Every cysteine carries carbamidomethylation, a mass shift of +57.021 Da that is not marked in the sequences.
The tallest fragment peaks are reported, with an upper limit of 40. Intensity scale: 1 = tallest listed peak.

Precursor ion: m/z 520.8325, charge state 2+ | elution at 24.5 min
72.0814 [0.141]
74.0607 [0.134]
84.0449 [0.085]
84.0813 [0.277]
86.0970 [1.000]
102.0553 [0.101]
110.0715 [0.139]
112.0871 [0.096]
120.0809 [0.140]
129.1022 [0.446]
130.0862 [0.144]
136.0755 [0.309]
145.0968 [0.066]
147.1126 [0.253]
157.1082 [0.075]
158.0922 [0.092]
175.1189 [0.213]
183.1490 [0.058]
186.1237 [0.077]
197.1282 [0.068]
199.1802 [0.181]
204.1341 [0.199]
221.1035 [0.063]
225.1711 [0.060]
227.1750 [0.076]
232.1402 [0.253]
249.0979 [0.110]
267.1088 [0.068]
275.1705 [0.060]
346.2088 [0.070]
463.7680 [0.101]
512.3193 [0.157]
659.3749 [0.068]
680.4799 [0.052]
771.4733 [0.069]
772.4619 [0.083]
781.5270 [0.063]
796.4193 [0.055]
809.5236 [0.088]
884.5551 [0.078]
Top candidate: RIILLAEGR
Reliability: 0.99
Molecular formula: C46H85N15O12 | Monoisotopic mass: 1039.6502 Da | Explained intensity: 41% | Bond coverage: 5 of 8 | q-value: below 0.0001 | From protein: Adenosylhomocysteinase (AHCY, P23526) | Measured neutral mass: 1039.650 Da
Peak labels:
72.0814 [0.141] [unassigned]
74.0607 [0.134] [unassigned]
84.0449 [0.085] [E-18 immonium]
84.0813 [0.277] [unassigned]
86.0970 [1.000] [L/I immonium]
102.0553 [0.101] [E immonium]
110.0715 [0.139] [unassigned]
112.0871 [0.096] [R-17 immonium]
120.0809 [0.140] [unassigned]
129.1022 [0.446] [unassigned]
130.0862 [0.144] [unassigned]
136.0755 [0.309] [unassigned]
145.0968 [0.066] [unassigned]
147.1126 [0.253] [unassigned]
157.1082 [0.075] [y1-18]
158.0922 [0.092] [y1-17]
175.1189 [0.213] [y1]
183.1490 [0.058] [unassigned]
186.1237 [0.077] [unassigned]
197.1282 [0.068] [unassigned]
199.1802 [0.181] [unassigned]
204.1341 [0.199] [unassigned]
221.1035 [0.063] [unassigned]
225.1711 [0.060] [unassigned]
227.1750 [0.076] [unassigned]
232.1402 [0.253] [y2]
249.0979 [0.110] [unassigned]
267.1088 [0.068] [unassigned]
275.1705 [0.060] [unassigned]
346.2088 [0.070] [unassigned]
463.7680 [0.101] [unassigned]
512.3193 [0.157] [precursor-17^2]
659.3749 [0.068] [unassigned]
680.4799 [0.052] [b6]
771.4733 [0.069] [y7]
772.4619 [0.083] [unassigned]
781.5270 [0.063] [a7]
796.4193 [0.055] [unassigned]
809.5236 [0.088] [b7]
884.5551 [0.078] [y8]

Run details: The biological material was derived from Homo sapiens. Sample details: strain: RT-112; material: cultured cells; genotype: empty vector control; health: urothelial carcinoma; medium: DMEM GlutaMAX with 10% fetal calf serum. Protein digestion was performed with trypsin. MS2 spectra: HCD, acquired on Q Exactive.